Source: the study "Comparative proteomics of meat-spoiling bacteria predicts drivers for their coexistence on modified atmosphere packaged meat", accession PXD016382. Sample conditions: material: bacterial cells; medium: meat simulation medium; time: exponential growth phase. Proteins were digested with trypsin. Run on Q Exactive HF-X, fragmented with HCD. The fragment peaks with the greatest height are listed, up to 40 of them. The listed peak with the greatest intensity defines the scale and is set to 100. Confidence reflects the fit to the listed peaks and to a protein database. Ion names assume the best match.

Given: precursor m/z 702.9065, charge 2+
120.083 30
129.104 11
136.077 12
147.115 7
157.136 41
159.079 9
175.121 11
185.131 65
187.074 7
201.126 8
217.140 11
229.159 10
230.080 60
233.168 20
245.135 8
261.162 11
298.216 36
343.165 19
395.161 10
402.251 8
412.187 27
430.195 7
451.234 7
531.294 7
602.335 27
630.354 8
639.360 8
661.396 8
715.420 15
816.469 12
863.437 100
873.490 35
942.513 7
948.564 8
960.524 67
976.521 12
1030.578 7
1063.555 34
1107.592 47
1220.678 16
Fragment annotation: 175.121 (y1 +R), 402.251 (y3 +NL), 531.294 (y4 +E), 602.335 (y5 +A), 715.420 (y6 +I), 816.469 (y7 +T), 873.490 (y8 +G), 960.524 (y9 +S), 1107.592 (y10 +F), 1220.678 (y11 +L), 185.131 (b2 +AI), 298.216 (b3 +L), 942.513 (y9-H2O), 157.136 (a2), 159.079 (internal GT), 233.168 (internal LF-CO), 261.162 (internal LF), 120.083 (F immonium)
ID: AILFSGTIAENLR
Confidence in the match: very high, 99%
Modified residues: none; Theoretical neutral mass: 1403.7773 Da; Mass error: +15.1 ppm; Share of listed intensity explained: 54%; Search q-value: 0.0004; Protein: ABC transporter ATP-binding protein (RAK27_02130, A0AAW9JUZ0); Organism: Carnobacterium maltaromaticum
Likely interfering peptide: DNISLPSIDEFR/2 at m/z 703.36, with 230.080 (b2), 343.165 (b3), 451.234 (y3), 863.437 (y7), 976.521 (y8), 1063.555 (y9)